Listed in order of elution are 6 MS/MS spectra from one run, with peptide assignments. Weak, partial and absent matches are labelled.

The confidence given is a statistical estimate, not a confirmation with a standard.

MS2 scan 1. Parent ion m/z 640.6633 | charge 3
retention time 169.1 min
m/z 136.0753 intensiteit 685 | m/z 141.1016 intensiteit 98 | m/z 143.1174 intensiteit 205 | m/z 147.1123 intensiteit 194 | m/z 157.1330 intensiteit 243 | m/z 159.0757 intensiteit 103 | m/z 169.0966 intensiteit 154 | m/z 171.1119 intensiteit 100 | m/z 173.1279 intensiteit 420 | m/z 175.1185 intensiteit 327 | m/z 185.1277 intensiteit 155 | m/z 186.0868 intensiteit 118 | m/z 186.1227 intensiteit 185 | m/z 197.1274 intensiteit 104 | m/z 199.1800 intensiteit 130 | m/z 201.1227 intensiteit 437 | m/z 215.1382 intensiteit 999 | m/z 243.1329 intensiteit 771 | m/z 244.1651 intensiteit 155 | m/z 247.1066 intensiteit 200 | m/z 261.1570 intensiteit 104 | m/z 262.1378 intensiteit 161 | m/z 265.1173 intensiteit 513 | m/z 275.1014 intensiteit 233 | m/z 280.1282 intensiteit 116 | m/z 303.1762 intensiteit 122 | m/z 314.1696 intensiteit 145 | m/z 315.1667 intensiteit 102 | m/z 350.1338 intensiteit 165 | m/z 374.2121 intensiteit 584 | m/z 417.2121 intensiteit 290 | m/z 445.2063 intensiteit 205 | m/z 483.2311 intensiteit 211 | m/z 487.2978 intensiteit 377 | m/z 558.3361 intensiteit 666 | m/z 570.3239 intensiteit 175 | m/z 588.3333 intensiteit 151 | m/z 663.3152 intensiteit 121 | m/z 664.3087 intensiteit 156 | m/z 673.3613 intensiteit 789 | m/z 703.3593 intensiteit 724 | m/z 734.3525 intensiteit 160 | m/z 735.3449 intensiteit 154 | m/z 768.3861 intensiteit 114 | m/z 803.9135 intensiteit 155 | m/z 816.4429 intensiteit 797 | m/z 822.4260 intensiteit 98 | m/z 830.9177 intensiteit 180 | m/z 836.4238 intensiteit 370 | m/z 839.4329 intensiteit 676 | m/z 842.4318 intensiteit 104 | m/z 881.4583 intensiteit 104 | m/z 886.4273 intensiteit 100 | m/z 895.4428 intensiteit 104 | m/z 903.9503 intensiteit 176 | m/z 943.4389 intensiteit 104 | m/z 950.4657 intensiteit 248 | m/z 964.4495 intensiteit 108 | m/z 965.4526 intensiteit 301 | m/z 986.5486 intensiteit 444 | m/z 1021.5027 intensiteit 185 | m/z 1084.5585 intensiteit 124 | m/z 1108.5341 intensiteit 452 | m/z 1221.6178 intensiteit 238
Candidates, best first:
  LEAAEK[+57.0215]LSANYDAIAQR (0.60)
  LEAAE[+57.0215]KLSANYDAIAQR (0.15)
Too few site-determining ions to place the modification firmly.
Peak identities for the first candidate:
m/z 136.0753 intensiteit 685 imm Y | m/z 141.1016 intensiteit 98 ? | m/z 143.1174 intensiteit 205 ? | m/z 147.1123 intensiteit 194 ? | m/z 157.1330 intensiteit 243 internal AI-CO | m/z 159.0757 intensiteit 103 internal SA | m/z 169.0966 intensiteit 154 ? | m/z 171.1119 intensiteit 100 ? | m/z 173.1279 intensiteit 420 internal LS-CO | m/z 175.1185 intensiteit 327 y1 | m/z 185.1277 intensiteit 155 internal AI | m/z 186.0868 intensiteit 118 internal AN | m/z 186.1227 intensiteit 185 ? | m/z 197.1274 intensiteit 104 ? | m/z 199.1800 intensiteit 130 ? | m/z 201.1227 intensiteit 437 internal LS | m/z 215.1382 intensiteit 999 a2 | m/z 243.1329 intensiteit 771 b2 | m/z 244.1651 intensiteit 155 ? | m/z 247.1066 intensiteit 200 ? | m/z 261.1570 intensiteit 104 ? | m/z 262.1378 intensiteit 161 ? | m/z 265.1173 intensiteit 513 ? | m/z 275.1014 intensiteit 233 ? | m/z 280.1282 intensiteit 116 ? | m/z 303.1762 intensiteit 122 y2 | m/z 314.1696 intensiteit 145 b3 | m/z 315.1667 intensiteit 102 internal EK[+57.0215] | m/z 350.1338 intensiteit 165 internal YDA | m/z 374.2121 intensiteit 584 y3 | m/z 417.2121 intensiteit 290 ? | m/z 445.2063 intensiteit 205 ? | m/z 483.2311 intensiteit 211 ? | m/z 487.2978 intensiteit 377 y4 | m/z 558.3361 intensiteit 666 y5 | m/z 570.3239 intensiteit 175 ? | m/z 588.3333 intensiteit 151 ? | m/z 663.3152 intensiteit 121 ? | m/z 664.3087 intensiteit 156 ? | m/z 673.3613 intensiteit 789 y6 | m/z 703.3593 intensiteit 724 ? | m/z 734.3525 intensiteit 160 ? | m/z 735.3449 intensiteit 154 ? | m/z 768.3861 intensiteit 114 y13++ | m/z 803.9135 intensiteit 155 y14++ | m/z 816.4429 intensiteit 797 ? | m/z 822.4260 intensiteit 98 ? | m/z 830.9177 intensiteit 180 y15-NH3++ | m/z 836.4238 intensiteit 370 y7 | m/z 839.4329 intensiteit 676 y15++ | m/z 842.4318 intensiteit 104 ? | m/z 881.4583 intensiteit 104 ? | m/z 886.4273 intensiteit 100 ? | m/z 895.4428 intensiteit 104 y16-NH3++ | m/z 903.9503 intensiteit 176 y16++ | m/z 943.4389 intensiteit 104 ? | m/z 950.4657 intensiteit 248 y8 | m/z 964.4495 intensiteit 108 ? | m/z 965.4526 intensiteit 301 ? | m/z 986.5486 intensiteit 444 ? | m/z 1021.5027 intensiteit 185 y9 | m/z 1084.5585 intensiteit 124 b10 | m/z 1108.5341 intensiteit 452 y10 | m/z 1221.6178 intensiteit 238 y11

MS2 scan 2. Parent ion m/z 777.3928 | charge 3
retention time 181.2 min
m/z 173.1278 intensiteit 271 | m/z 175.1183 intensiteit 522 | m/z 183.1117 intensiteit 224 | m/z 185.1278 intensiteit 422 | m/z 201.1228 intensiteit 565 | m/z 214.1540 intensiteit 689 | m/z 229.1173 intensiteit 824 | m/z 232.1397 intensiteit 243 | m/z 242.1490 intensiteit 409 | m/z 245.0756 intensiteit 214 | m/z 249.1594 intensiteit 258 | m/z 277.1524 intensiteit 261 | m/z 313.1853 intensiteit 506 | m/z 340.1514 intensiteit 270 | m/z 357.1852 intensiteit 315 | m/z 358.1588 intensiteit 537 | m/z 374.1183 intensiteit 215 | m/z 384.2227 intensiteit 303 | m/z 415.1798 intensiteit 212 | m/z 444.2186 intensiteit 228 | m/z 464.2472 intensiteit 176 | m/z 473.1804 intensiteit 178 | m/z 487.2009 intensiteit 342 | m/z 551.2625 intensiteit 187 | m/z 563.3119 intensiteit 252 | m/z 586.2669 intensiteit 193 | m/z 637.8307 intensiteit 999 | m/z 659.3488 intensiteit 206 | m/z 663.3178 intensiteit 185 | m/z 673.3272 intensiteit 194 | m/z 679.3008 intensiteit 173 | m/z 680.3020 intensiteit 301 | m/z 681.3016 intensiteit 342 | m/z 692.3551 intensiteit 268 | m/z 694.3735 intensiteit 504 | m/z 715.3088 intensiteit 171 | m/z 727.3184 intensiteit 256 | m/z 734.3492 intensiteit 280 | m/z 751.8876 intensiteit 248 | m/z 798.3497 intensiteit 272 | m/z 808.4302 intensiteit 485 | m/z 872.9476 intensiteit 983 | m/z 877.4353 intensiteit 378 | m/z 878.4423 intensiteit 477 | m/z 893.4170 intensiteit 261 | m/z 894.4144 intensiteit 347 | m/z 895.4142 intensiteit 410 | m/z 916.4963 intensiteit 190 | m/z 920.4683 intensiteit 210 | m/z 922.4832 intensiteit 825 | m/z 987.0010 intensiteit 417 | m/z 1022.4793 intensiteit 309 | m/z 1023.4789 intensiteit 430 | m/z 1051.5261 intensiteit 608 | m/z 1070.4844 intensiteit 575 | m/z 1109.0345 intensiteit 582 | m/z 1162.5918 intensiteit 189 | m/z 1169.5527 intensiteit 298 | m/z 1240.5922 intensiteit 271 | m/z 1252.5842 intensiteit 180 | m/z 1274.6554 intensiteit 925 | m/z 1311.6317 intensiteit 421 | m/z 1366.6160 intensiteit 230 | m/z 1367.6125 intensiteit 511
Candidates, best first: unknown

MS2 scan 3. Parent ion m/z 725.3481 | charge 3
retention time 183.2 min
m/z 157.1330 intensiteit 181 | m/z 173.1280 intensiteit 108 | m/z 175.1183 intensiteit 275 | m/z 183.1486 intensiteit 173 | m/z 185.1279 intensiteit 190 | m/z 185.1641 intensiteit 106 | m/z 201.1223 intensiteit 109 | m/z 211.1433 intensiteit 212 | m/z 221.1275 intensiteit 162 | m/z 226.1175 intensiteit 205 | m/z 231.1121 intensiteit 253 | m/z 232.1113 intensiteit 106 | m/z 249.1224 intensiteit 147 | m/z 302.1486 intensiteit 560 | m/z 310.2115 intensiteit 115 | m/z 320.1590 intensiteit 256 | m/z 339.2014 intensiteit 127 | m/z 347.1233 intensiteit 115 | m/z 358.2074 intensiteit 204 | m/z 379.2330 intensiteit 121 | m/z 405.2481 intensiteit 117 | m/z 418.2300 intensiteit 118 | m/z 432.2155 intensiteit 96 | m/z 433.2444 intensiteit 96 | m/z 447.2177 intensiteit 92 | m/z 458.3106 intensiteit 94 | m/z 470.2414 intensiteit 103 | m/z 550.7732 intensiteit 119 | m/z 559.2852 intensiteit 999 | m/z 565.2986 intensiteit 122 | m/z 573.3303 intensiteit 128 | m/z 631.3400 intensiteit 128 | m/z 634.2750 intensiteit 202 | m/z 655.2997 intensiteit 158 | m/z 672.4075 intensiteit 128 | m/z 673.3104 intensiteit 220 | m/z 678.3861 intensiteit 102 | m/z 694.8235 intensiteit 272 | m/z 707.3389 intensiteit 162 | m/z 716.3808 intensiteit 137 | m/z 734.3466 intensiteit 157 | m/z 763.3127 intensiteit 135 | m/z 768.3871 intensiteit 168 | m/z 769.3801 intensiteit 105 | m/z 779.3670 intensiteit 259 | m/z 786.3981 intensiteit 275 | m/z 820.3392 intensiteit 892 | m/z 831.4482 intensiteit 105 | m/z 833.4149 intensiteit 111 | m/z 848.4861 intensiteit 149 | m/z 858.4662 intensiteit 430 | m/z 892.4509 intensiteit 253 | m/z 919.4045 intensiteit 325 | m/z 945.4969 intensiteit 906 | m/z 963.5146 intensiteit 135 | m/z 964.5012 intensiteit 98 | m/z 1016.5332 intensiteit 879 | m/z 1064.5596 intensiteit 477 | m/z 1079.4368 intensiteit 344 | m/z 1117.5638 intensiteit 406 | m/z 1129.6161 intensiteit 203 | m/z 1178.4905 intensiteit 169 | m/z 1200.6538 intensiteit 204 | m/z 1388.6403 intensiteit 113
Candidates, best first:
  SAQTN[+0.9840]GLIPIVC[+57.0215]VGESDEQR (0.90)
Chemical formula: C89H148N26O35S; Error: -4.4 ppm; Share of listed intensity explained: 25%
Peak identities:
m/z 157.1330 intensiteit 181 ? | m/z 173.1280 intensiteit 108 ? | m/z 175.1183 intensiteit 275 y1 | m/z 183.1486 intensiteit 173 ? | m/z 185.1279 intensiteit 190 ? | m/z 185.1641 intensiteit 106 ? | m/z 201.1223 intensiteit 109 ? | m/z 211.1433 intensiteit 212 ? | m/z 221.1275 intensiteit 162 ? | m/z 226.1175 intensiteit 205 ? | m/z 231.1121 intensiteit 253 ? | m/z 232.1113 intensiteit 106 ? | m/z 249.1224 intensiteit 147 ? | m/z 302.1486 intensiteit 560 ? | m/z 310.2115 intensiteit 115 internal PIV | m/z 320.1590 intensiteit 256 ? | m/z 339.2014 intensiteit 127 ? | m/z 347.1233 intensiteit 115 ? | m/z 358.2074 intensiteit 204 ? | m/z 379.2330 intensiteit 121 ? | m/z 405.2481 intensiteit 117 ? | m/z 418.2300 intensiteit 118 ? | m/z 432.2155 intensiteit 96 y3 | m/z 433.2444 intensiteit 96 ? | m/z 447.2177 intensiteit 92 ? | m/z 458.3106 intensiteit 94 ? | m/z 470.2414 intensiteit 103 internal PIVC[+57.0215] | m/z 550.7732 intensiteit 119 ? | m/z 559.2852 intensiteit 999 ? | m/z 565.2986 intensiteit 122 ? | m/z 573.3303 intensiteit 128 ? | m/z 631.3400 intensiteit 128 ? | m/z 634.2750 intensiteit 202 y5 | m/z 655.2997 intensiteit 158 b7-H2O | m/z 672.4075 intensiteit 128 ? | m/z 673.3104 intensiteit 220 b7 | m/z 678.3861 intensiteit 102 ? | m/z 694.8235 intensiteit 272 y12++ | m/z 707.3389 intensiteit 162 ? | m/z 716.3808 intensiteit 137 ? | m/z 734.3466 intensiteit 157 ? | m/z 763.3127 intensiteit 135 y6 | m/z 768.3871 intensiteit 168 b8-H2O | m/z 769.3801 intensiteit 105 ? | m/z 779.3670 intensiteit 259 ? | m/z 786.3981 intensiteit 275 b8 | m/z 820.3392 intensiteit 892 y7 | m/z 831.4482 intensiteit 105 ? | m/z 833.4149 intensiteit 111 ? | m/z 848.4861 intensiteit 149 ? | m/z 858.4662 intensiteit 430 ? | m/z 892.4509 intensiteit 253 ? | m/z 919.4045 intensiteit 325 y8 | m/z 945.4969 intensiteit 906 ? | m/z 963.5146 intensiteit 135 ? | m/z 964.5012 intensiteit 98 ? | m/z 1016.5332 intensiteit 879 ? | m/z 1064.5596 intensiteit 477 ? | m/z 1079.4368 intensiteit 344 y9 | m/z 1117.5638 intensiteit 406 ? | m/z 1129.6161 intensiteit 203 ? | m/z 1178.4905 intensiteit 169 ? | m/z 1200.6538 intensiteit 204 ? | m/z 1388.6403 intensiteit 113 y12

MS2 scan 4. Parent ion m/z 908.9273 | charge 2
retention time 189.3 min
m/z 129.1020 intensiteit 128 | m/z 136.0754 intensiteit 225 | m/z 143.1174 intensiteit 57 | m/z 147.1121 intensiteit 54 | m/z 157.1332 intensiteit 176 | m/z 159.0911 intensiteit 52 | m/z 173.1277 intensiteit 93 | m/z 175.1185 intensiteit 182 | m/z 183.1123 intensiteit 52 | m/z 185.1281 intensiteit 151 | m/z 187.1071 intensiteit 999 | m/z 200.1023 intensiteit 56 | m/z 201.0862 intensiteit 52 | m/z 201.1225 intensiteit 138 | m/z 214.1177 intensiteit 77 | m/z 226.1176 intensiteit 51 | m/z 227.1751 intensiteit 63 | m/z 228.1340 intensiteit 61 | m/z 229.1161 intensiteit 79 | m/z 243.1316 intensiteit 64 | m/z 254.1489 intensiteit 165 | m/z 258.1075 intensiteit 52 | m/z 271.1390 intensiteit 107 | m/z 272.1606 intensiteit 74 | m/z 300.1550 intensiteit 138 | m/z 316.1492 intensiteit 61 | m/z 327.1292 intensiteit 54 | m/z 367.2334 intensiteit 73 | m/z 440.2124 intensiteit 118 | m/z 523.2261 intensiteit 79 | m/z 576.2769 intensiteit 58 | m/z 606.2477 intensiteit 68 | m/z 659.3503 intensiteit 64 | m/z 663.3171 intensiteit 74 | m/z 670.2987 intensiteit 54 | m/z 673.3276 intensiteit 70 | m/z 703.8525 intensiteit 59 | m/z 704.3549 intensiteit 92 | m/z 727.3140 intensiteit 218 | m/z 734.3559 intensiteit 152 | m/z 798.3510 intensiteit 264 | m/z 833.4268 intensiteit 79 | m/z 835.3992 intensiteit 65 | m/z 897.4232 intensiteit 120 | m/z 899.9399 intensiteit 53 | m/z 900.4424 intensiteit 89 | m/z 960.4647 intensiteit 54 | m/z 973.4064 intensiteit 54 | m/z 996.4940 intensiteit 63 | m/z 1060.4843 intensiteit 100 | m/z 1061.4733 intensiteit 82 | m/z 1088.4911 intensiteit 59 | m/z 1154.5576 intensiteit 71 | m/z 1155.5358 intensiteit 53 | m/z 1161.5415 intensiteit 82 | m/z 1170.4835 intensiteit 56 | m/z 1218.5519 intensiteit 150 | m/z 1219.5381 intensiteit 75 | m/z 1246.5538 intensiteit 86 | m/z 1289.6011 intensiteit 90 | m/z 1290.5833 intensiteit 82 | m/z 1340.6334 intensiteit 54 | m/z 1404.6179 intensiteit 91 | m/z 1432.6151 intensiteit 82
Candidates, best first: unidentified

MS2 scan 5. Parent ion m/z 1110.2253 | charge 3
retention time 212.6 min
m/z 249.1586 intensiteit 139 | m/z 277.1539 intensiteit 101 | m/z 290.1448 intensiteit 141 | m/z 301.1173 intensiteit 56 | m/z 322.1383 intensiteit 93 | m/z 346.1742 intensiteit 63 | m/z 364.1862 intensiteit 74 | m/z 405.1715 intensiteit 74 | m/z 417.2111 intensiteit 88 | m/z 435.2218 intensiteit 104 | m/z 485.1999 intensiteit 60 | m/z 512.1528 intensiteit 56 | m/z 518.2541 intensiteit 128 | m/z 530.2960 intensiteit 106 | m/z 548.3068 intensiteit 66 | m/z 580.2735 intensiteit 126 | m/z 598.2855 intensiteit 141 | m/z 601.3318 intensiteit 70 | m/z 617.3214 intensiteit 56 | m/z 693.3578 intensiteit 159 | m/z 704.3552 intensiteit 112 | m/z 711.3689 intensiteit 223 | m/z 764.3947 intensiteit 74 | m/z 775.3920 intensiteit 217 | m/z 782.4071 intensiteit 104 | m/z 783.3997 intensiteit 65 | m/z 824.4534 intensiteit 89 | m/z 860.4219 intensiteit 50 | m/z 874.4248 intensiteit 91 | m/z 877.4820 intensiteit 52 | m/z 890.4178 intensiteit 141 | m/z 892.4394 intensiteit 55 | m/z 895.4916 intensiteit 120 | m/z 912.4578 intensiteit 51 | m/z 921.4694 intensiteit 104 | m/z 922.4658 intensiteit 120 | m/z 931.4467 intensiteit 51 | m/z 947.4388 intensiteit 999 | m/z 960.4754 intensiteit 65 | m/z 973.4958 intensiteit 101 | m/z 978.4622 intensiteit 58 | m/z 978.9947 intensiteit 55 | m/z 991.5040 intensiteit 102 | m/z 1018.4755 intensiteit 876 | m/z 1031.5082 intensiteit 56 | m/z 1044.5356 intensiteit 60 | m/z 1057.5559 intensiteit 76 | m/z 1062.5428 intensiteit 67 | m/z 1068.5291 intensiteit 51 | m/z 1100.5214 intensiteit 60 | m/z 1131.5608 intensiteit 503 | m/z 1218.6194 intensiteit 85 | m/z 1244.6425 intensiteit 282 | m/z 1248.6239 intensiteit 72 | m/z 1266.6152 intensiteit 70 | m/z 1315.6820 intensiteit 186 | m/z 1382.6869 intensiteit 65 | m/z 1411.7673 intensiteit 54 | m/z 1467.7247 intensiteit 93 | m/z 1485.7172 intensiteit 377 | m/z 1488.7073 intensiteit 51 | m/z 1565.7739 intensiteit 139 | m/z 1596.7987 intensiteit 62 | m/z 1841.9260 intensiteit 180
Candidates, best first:
  MAAC[+57.0215]LRDGEIVLRYISYALLAGDASVLDDR selected as M+2 (0.90)
Chemical formula: C144H236N40O46S2; Share of listed intensity explained: 56%
Peak identities:
m/z 249.1586 intensiteit 139 internal YI-CO | m/z 277.1539 intensiteit 101 internal YI | m/z 290.1448 intensiteit 141 y2 | m/z 301.1173 intensiteit 56 ? | m/z 322.1383 intensiteit 93 internal SYA | m/z 346.1742 intensiteit 63 internal YIS-H2O | m/z 364.1862 intensiteit 74 internal YIS | m/z 405.1715 intensiteit 74 y3 | m/z 417.2111 intensiteit 88 ? | m/z 435.2218 intensiteit 104 internal ISYA | m/z 485.1999 intensiteit 60 ? | m/z 512.1528 intensiteit 56 ? | m/z 518.2541 intensiteit 128 y4 | m/z 530.2960 intensiteit 106 ? | m/z 548.3068 intensiteit 66 ? | m/z 580.2735 intensiteit 126 ? | m/z 598.2855 intensiteit 141 ? | m/z 601.3318 intensiteit 70 ? | m/z 617.3214 intensiteit 56 y5 | m/z 693.3578 intensiteit 159 ? | m/z 704.3552 intensiteit 112 y6 | m/z 711.3689 intensiteit 223 ? | m/z 764.3947 intensiteit 74 ? | m/z 775.3920 intensiteit 217 y7 | m/z 782.4071 intensiteit 104 ? | m/z 783.3997 intensiteit 65 ? | m/z 824.4534 intensiteit 89 ? | m/z 860.4219 intensiteit 50 ? | m/z 874.4248 intensiteit 91 ? | m/z 877.4820 intensiteit 52 ? | m/z 890.4178 intensiteit 141 y8 | m/z 892.4394 intensiteit 55 ? | m/z 895.4916 intensiteit 120 ? | m/z 912.4578 intensiteit 51 y17-H2O++ | m/z 921.4694 intensiteit 104 y17++ | m/z 922.4658 intensiteit 120 ? | m/z 931.4467 intensiteit 51 ? | m/z 947.4388 intensiteit 999 y9 | m/z 960.4754 intensiteit 65 ? | m/z 973.4958 intensiteit 101 ? | m/z 978.4622 intensiteit 58 ? | m/z 978.9947 intensiteit 55 ? | m/z 991.5040 intensiteit 102 ? | m/z 1018.4755 intensiteit 876 y10 | m/z 1031.5082 intensiteit 56 ? | m/z 1044.5356 intensiteit 60 ? | m/z 1057.5559 intensiteit 76 ? | m/z 1062.5428 intensiteit 67 ? | m/z 1068.5291 intensiteit 51 ? | m/z 1100.5214 intensiteit 60 ? | m/z 1131.5608 intensiteit 503 y11 | m/z 1218.6194 intensiteit 85 ? | m/z 1244.6425 intensiteit 282 y12 | m/z 1248.6239 intensiteit 72 ? | m/z 1266.6152 intensiteit 70 ? | m/z 1315.6820 intensiteit 186 y13 | m/z 1382.6869 intensiteit 65 ? | m/z 1411.7673 intensiteit 54 ? | m/z 1467.7247 intensiteit 93 ? | m/z 1485.7172 intensiteit 377 ? | m/z 1488.7073 intensiteit 51 ? | m/z 1565.7739 intensiteit 139 y15 | m/z 1596.7987 intensiteit 62 ? | m/z 1841.9260 intensiteit 180 y17

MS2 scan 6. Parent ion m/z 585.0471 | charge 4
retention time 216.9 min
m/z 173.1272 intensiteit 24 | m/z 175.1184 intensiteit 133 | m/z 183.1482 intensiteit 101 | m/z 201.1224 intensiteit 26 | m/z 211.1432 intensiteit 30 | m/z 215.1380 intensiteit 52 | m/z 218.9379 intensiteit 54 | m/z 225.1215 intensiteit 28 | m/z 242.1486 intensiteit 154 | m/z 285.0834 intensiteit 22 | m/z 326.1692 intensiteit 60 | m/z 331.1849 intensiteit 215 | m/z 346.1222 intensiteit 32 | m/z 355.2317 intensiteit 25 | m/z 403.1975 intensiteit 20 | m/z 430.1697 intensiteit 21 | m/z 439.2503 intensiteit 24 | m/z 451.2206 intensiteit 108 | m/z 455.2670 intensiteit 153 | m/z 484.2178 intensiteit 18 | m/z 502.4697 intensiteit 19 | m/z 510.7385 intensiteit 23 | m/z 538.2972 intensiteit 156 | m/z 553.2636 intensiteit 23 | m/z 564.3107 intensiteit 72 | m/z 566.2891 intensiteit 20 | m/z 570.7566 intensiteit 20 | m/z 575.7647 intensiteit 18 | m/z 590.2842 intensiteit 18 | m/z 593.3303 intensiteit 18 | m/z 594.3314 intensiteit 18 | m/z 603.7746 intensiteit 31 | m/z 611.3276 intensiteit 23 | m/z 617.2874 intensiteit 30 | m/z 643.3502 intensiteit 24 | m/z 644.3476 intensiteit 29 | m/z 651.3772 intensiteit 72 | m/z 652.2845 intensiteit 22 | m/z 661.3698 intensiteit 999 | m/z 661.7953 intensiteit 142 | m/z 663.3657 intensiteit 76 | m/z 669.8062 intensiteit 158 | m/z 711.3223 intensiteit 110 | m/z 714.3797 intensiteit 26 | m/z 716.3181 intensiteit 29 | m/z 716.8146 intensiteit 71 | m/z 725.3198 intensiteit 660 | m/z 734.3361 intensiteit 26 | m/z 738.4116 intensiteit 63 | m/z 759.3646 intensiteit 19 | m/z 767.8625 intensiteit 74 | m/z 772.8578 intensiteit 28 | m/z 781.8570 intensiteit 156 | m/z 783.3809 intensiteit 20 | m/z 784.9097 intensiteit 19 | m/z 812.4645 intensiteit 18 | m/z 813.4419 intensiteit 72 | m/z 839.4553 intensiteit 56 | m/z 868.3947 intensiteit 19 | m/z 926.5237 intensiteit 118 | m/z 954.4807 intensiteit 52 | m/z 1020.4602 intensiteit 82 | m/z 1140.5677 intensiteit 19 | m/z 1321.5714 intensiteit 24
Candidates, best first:
  TDEVHTTHVWDQLIPIFER selected as M+1 (0.99)
Chemical formula: C106H158N28O32; Share of listed intensity explained: 58%
Peak identities:
m/z 173.1272 intensiteit 24 ? | m/z 175.1184 intensiteit 133 y1 | m/z 183.1482 intensiteit 101 internal IP-CO | m/z 201.1224 intensiteit 26 ? | m/z 211.1432 intensiteit 30 internal IP | m/z 215.1380 intensiteit 52 ? | m/z 218.9379 intensiteit 54 ? | m/z 225.1215 intensiteit 28 ? | m/z 242.1486 intensiteit 154 internal QL | m/z 285.0834 intensiteit 22 ? | m/z 326.1692 intensiteit 60 ? | m/z 331.1849 intensiteit 215 y5++ | m/z 346.1222 intensiteit 32 b3 | m/z 355.2317 intensiteit 25 internal QLI | m/z 403.1975 intensiteit 20 ? | m/z 430.1697 intensiteit 21 internal WDQ | m/z 439.2503 intensiteit 24 ? | m/z 451.2206 intensiteit 108 ? | m/z 455.2670 intensiteit 153 ? | m/z 484.2178 intensiteit 18 ? | m/z 502.4697 intensiteit 19 ? | m/z 510.7385 intensiteit 23 b9++ | m/z 538.2972 intensiteit 156 ? | m/z 553.2636 intensiteit 23 ? | m/z 564.3107 intensiteit 72 y4 | m/z 566.2891 intensiteit 20 ? | m/z 570.7566 intensiteit 20 ? | m/z 575.7647 intensiteit 18 ? | m/z 590.2842 intensiteit 18 ? | m/z 593.3303 intensiteit 18 ? | m/z 594.3314 intensiteit 18 ? | m/z 603.7746 intensiteit 31 b10++ | m/z 611.3276 intensiteit 23 ? | m/z 617.2874 intensiteit 30 ? | m/z 643.3502 intensiteit 24 y5-H2O | m/z 644.3476 intensiteit 29 y5-H2O isotope | m/z 651.3772 intensiteit 72 ? | m/z 652.2845 intensiteit 22 b11-H2O++ | m/z 661.3698 intensiteit 999 y5 | m/z 661.7953 intensiteit 142 ? | m/z 663.3657 intensiteit 76 ? | m/z 669.8062 intensiteit 158 ? | m/z 711.3223 intensiteit 110 ? | m/z 714.3797 intensiteit 26 ? | m/z 716.3181 intensiteit 29 b12-H2O++ | m/z 716.8146 intensiteit 71 b12-H2O++ isotope | m/z 725.3198 intensiteit 660 b12++ | m/z 734.3361 intensiteit 26 ? | m/z 738.4116 intensiteit 63 ? | m/z 759.3646 intensiteit 19 ? | m/z 767.8625 intensiteit 74 ? | m/z 772.8578 intensiteit 28 b13-H2O++ | m/z 781.8570 intensiteit 156 b13++ | m/z 783.3809 intensiteit 20 ? | m/z 784.9097 intensiteit 19 ? | m/z 812.4645 intensiteit 18 ? | m/z 813.4419 intensiteit 72 ? | m/z 839.4553 intensiteit 56 ? | m/z 868.3947 intensiteit 19 ? | m/z 926.5237 intensiteit 118 ? | m/z 954.4807 intensiteit 52 ? | m/z 1020.4602 intensiteit 82 b9 | m/z 1140.5677 intensiteit 19 ? | m/z 1321.5714 intensiteit 24 b11

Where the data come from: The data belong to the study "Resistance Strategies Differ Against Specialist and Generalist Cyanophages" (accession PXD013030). Proteins extracted in 2% SDC with sonication, reduced, alkylated and digested twice with trypsin, desalted on C18 tips; label-free reverse-phase nanoLC (180 min gradient) on a Q Exactive Plus, positive mode, top-10 HCD. Digested with trypsin. Fragmentation: HCD.